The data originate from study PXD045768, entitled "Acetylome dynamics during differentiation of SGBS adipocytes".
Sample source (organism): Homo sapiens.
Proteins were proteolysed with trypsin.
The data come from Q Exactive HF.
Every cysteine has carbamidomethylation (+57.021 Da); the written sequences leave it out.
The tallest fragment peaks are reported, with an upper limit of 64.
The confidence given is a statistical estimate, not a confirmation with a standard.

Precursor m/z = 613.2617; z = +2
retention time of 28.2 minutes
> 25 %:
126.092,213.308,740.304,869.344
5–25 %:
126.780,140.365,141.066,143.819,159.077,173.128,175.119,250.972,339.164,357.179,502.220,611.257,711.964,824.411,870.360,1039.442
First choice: GEK[Acetyl]EECFER (99%)
Modified residues: acetylation on K3
Chemical formula: C50H76N14O20S
Theoretical neutral mass: 1224.5081 Da
Share of listed intensity explained: 62%
Bond coverage: 5 of 8
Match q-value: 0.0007
Taxon: Homo sapiens
Precursor neutral mass: 1224.509 Da
Ions assigned:
- 175.12: y1 +R
- 611.26: y4 +CFE
- 740.30: y5 +E
- 869.34: y6 +E
- 1039.44: y7 +K[Acetyl]
- 357.18: b3 +GEK[Acetyl]
- 339.16: b3-H2O
- 159.08: a2
- 126.09: imm K(ac)-NH3